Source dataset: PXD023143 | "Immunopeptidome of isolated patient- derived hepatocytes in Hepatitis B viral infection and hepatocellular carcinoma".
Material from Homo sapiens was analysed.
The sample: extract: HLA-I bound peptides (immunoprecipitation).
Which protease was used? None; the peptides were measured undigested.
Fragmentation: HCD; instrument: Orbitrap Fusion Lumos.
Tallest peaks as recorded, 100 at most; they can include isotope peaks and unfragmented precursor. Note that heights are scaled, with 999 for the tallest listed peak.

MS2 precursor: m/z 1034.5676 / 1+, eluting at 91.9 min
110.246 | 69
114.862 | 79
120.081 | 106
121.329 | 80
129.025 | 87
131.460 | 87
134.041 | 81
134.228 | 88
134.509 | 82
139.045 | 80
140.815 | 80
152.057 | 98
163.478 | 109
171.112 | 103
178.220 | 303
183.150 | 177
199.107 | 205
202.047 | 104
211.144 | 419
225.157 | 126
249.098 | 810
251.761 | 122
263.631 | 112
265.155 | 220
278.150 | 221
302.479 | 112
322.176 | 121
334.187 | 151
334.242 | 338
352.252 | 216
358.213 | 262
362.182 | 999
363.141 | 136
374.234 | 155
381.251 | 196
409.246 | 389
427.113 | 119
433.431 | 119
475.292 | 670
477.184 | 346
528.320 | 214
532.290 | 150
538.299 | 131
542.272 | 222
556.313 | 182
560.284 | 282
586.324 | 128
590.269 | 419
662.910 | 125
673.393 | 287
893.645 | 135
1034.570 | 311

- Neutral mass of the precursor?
  Applying (m/z − 1.00728) × 1 yields 1033.560 Da.

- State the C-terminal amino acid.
  V (valine).

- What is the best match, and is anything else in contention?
  [Gln->pyro-Glu]-QHIPTPLFV, almost certain

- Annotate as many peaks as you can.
  265.155 y2, 475.292 y4, 673.393 y6, 249.098 b2, 362.182 b3, 560.284 b5, 542.272 b5-H2O, 334.187 a3, 532.290 a5, 1034.570 parent, 358.213 int. PLF, 409.246 int. IPTP, 556.313 int. PTPLF, 120.081 immonium F

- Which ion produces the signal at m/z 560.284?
  m/z 560.284: b5, the first 5 residues (QHIPT), charge 1+.

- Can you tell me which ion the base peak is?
  The annotation at m/z 362.182 is b3, which stands for the first 3 residues (QHI), charge 1+.